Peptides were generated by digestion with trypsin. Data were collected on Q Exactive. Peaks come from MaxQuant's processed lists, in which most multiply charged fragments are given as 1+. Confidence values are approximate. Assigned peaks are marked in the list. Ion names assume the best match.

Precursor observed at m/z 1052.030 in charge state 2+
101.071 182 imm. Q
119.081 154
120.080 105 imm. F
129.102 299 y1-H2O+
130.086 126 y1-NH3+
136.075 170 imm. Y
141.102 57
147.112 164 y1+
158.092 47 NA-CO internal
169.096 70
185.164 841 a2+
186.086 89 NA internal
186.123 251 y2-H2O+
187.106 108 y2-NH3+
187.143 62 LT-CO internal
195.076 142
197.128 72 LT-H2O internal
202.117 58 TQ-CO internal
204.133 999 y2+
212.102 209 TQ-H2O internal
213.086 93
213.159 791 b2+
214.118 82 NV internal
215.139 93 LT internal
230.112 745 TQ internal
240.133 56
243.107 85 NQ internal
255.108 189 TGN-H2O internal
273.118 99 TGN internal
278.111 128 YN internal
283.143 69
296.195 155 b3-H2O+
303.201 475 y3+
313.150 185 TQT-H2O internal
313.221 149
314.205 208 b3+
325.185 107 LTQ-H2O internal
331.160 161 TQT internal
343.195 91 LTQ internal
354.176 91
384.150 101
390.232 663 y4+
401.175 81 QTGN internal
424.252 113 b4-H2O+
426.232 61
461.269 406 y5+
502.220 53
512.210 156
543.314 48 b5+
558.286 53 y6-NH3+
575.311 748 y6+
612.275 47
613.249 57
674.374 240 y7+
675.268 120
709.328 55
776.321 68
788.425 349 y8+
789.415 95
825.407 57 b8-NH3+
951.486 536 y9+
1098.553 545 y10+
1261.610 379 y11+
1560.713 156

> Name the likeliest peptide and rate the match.
1) VLTQTGNQYFYNVNASVGK (confidence 99%)

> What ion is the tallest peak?
The m/z 204.133 peak is y2+, meaning the last 2 residues (GK), charge 1+.

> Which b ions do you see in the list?
b2, b3 and b5.

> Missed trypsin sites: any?
No missed cleavages.